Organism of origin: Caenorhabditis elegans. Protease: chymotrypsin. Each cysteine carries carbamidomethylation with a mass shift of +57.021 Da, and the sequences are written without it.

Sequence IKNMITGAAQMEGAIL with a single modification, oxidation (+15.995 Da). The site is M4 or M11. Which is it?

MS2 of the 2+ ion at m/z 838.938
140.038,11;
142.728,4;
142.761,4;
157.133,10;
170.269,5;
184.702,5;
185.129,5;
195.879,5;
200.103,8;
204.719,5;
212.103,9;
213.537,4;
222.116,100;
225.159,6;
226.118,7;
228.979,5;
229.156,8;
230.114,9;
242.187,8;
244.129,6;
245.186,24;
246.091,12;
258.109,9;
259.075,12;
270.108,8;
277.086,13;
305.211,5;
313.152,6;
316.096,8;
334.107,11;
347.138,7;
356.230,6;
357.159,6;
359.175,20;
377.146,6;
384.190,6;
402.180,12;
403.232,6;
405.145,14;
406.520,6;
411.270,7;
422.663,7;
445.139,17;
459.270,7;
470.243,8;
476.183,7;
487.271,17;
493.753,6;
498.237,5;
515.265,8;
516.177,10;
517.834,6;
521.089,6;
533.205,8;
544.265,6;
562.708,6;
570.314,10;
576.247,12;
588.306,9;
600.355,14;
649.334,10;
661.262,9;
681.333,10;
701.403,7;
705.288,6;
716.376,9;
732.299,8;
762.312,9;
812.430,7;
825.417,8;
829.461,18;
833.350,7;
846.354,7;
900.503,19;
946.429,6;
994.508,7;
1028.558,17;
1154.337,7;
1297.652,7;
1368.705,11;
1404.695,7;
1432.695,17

M11 carries the modification: IKNMITGAAQM[+15.9949]EGAIL. M11 accounts for b4+ at 487.271, b8+ at 829.461 and b9+ at 900.503, which M4 cannot do.

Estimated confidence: 0.99
Peak identities:
200.103 internal GAA
212.103 internal TGA-H2O
225.159 b2-NH3+
230.114 internal TGA
242.187 b2+
245.186 y2+
258.109 internal EGA
316.096 internal M[+15.9949]EG-H2O
334.107 internal M[+15.9949]EG
347.138 internal AQM[+15.9949]
356.230 b3+
359.175 internal NMI
405.145 internal QM[+15.9949]E
470.243 b4-NH3+
476.183 internal AQM[+15.9949]E
487.271 b4+
588.306 b11++
600.355 b5+
681.333 b13++
701.403 b6+
812.430 b8-NH3+
829.461 b8+
900.503 b9+
1028.558 b10+
1297.652 b13-CH4SO+
1368.705 b14-CH4SO+
1404.695 a14+
1432.695 b14+